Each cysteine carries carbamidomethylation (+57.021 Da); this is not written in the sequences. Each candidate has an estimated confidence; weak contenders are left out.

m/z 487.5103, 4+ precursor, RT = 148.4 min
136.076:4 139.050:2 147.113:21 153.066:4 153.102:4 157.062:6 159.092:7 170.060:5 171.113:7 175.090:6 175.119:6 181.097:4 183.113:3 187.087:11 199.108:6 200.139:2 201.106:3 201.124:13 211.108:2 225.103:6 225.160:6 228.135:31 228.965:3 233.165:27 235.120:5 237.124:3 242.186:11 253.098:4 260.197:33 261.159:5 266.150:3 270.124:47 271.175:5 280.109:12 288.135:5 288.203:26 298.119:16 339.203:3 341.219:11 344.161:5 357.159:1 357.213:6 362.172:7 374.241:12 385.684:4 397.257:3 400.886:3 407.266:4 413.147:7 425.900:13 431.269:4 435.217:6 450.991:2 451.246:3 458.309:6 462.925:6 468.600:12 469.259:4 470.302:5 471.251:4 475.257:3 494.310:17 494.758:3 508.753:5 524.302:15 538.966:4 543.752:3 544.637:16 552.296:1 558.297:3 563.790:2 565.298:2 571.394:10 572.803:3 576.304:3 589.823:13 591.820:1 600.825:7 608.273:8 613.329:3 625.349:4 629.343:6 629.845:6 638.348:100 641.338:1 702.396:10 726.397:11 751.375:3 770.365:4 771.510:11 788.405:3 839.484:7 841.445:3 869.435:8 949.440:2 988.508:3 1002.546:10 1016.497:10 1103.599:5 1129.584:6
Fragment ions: 147.113 is y1, 260.197 is y2, 407.266 is y3, 431.269 is y7++, 524.302 is y9++, 589.823 is y10++, 638.348 is y11++, 425.900 is y11+++, 702.396 is y12++, 468.600 is y12+++, 544.637 is y14+++, 543.752 is b9++, 242.186 is y2-H2O, 629.343 is y11-H2O++, 298.119 is b2-H2O, 413.147 is b3-H2O, 751.375 is b6-H2O, 288.135 is a2, 357.213 is internal DLK, 159.092 is imm. W, 629.845 is y11-H2O++ 13C
Best candidate: EWDLKPMADRAQVFLK
How sure: high, 99%
Modifications: none
Chemical formula: C89H139N23O24S
Monoisotopic mass: 1946.0084 Da
Precursor mass error: +1.9 ppm
Matched intensity: 38%
Organism: Mus musculus
Observed mass: 1946.012 Da

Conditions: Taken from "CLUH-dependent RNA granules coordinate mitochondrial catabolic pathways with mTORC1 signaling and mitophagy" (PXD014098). The biological source of the sample is Mus musculus. Peptides were produced with trypsin as the protease. Fragment spectra were generated by HCD and measured on Q Exactive.